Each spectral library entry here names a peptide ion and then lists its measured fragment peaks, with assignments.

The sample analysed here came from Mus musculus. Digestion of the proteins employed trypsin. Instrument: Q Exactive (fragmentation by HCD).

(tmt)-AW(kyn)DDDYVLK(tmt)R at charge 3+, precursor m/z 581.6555
110.072 0.06
112.087 0.06 "imm R-17"
116.071 0.05
136.076 0.40 "imm Y"
146.060 0.04
158.093 0.05 "y1-17"
174.055 0.08
175.119 0.47 "y1"
175.156 0.04
176.160 0.07
183.149 0.09
186.153 0.06
188.160 0.10
193.097 0.18
211.144 0.04
230.170 1.00 "intact tag"
235.144 0.11 "int YV-28"
251.103 0.05 "int DY-28"
263.139 0.05 "int YV"
264.134 0.08
273.212 0.11 "a1"
279.098 0.04 "int DY"
301.208 0.13 "b1"
313.243 0.06
314.721 0.03 "y3-17(2+)"
318.234 0.23
323.235 0.03 "y3(2+)"
331.219 0.04
359.213 0.14
376.276 0.27
386.260 0.13
453.800 0.04
454.301 0.70 "y5(2+)"
471.348 0.07 "int LK(tmt)"
472.297 0.05
472.346 0.07
475.344 0.10
489.360 0.09
491.282 0.07 "b2"
511.814 0.25 "y6(2+)"
515.351 0.10 "y2-17"
543.337 0.03
569.327 0.14 "y7(2+)"
585.429 0.09
606.309 0.20 "b3"
628.435 0.12 "y3-17"
661.408 0.06
672.377 0.07
713.365 0.04 "y9-17(2+)"
721.336 0.21 "b4"
749.468 0.04
750.466 0.07
752.473 0.08
784.909 0.04
785.408 0.04
785.912 0.04
793.414 0.10
793.918 0.13
836.363 0.41 "b5"
868.507 0.03
999.427 0.09 "b6"
1003.606 0.06
1004.608 0.10 "y6-18"
1098.495 0.04 "b7"
Conf.: 90%

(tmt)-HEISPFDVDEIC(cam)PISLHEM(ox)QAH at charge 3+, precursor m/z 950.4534
110.072 0.60 "imm H"
120.081 0.08 "imm F"
133.043 0.15 "imm C(cam)"
156.077 0.62 "y1"
175.119 0.07
176.160 0.07
183.149 0.17 "int PI-28"
187.108 0.13 "int DV-28"
188.160 0.06
211.144 0.06 "int PI"
215.103 0.13 "int DV"
217.134 0.19 "int PF-28"
227.114 0.11 "y2"
230.170 0.52 "intact tag"
245.077 0.17 "int DE"
245.128 0.11 "int PF"
254.161 0.08
267.109 0.10 "int HE"
280.165 0.08 "int ISP-18"
298.176 0.07 "int ISP"
339.234 0.11 "a1"
339.692 0.15 "b4-18(2+)"
348.697 0.07 "b4(2+)"
349.244 0.06
360.155 0.70 "int PFD"
367.229 0.35 "b1"
371.175 0.10 "int IC(cam)P"
377.239 0.13
388.215 0.07 "b5-18(2+)"
397.224 0.12 "b5(2+)"
438.209 0.08 "y4-64"
447.188 0.21 "int SPFD"
456.760 0.08
467.225 0.06 "int SLHE"
468.277 0.08 "a2"
470.758 0.06 "b6(2+)"
496.272 0.67 "b2"
502.207 0.06 "y4"
519.267 0.07 "b7-18(2+)"
528.272 0.66 "b7(2+)"
530.786 0.07
549.242 0.10
567.251 0.07 "y5-64"
574.251 0.19 "int PFDVD"
577.806 0.06 "b8(2+)"
581.361 0.08 "a3"
609.356 0.71 "b3"
619.366 0.07
635.320 0.28 "b9(2+)"
661.283 0.06 "y11-17(2+)"
668.393 0.07 "a4"
678.376 0.35 "b4-18"
696.388 1.00 "b4"
699.841 0.08 "b10(2+)"
704.310 0.12 "y6-64"
904.428 0.09 "y8-64"
918.001 0.09
918.503 0.14
940.508 0.08 "b6"
943.506 0.06
959.494 0.06
1055.536 0.27 "b7"
1114.564 0.12 "y10-64"
1269.636 0.06 "b9"
Conf.: 98%